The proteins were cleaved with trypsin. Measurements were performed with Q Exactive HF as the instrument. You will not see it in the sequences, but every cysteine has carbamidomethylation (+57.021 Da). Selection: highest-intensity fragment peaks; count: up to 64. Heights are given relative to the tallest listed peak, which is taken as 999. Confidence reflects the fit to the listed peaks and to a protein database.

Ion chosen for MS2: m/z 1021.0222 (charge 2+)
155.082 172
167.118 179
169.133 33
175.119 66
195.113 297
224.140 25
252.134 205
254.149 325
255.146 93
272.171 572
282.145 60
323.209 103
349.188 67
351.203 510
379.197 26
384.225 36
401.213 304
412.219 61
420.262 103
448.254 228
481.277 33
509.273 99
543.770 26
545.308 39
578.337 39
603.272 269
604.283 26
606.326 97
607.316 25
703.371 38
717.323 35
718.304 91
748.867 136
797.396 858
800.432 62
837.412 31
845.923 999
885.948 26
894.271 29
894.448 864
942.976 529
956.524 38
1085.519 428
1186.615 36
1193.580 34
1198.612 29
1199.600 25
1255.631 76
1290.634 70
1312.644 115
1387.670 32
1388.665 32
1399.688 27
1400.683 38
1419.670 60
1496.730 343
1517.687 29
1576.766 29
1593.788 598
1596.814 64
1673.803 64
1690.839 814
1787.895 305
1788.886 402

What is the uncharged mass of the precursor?
That works out to 2040.030 Da: (m/z − 1.00728) × 2.

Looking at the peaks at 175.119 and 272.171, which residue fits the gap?
Observed difference: 97.052. Matching residue: proline (P). Residue mass: 97.053.

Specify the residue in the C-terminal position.
That is arginine (R).

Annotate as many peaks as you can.
175.12: y1
272.17: y2
401.21: y3
603.27: y5
717.32: y6
1085.52: y10
1198.61: y11
1255.63: y12
1312.64: y13
1399.69: y14
1496.73: y15
748.87: y15²⁺
1593.79: y16
797.40: y16²⁺
1690.84: y17
845.92: y17²⁺
1787.90: y18
894.45: y18²⁺
942.98: y19²⁺
254.15: b3
351.20: b4
448.25: b5
545.31: b6
956.52: b11
255.15: y2-NH3
1576.77: y16-NH3
1673.80: y17-NH3
837.41: y17-NH3²⁺
323.21: a4
420.26: a5
155.08: int. GP
167.12: int. PP-CO
195.11: int. PP
252.13: int. GPP
282.15: int. PPS
349.19: int. GPPP
379.20: int. PPPS
412.22: int. PSGGL
509.27: int. PPSGGL
1400.68: y14 M+1
1788.89: y18 M+1

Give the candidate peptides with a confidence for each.
VGPPPPPSGGLPGTLNSDEPR (0.99)

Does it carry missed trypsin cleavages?
None were missed.

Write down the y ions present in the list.
y1, y2, y3, y5, y6, y10, y11, y12, y13, y14, y15, y16, y17, y18 and y19.

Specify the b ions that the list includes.
b3, b4, b5, b6 and b11.

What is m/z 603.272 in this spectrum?
That peak, m/z 603.272, is y5: the last 5 residues (SDEPR), charge 1+.